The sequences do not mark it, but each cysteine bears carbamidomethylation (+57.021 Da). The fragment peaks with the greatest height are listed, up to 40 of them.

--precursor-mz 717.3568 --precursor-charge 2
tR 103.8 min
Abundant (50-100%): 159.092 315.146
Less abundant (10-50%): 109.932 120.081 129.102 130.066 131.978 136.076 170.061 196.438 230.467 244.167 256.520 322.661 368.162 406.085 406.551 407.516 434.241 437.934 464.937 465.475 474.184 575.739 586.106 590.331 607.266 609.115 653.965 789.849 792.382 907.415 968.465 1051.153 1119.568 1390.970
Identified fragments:
434.241: y3
590.331: y5
792.382: y7
907.415: y8
1119.568: y10
315.146: b2
129.102: y1-H2O
159.092: Imm-W
Sequences that fit: {"WQVLDSDGVTWK": "high, 90%"}
Mods: none
Molecular formula: C66H96N16O20
Calculated monoisotopic mass: 1432.6987 Da
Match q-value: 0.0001
Taxon: Sparus aurata

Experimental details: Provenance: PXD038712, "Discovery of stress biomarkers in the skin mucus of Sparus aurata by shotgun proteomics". The origin of the sample is Sparus aurata. Enzyme used for proteolysis: trypsin. The measurements were made on Q Exactive.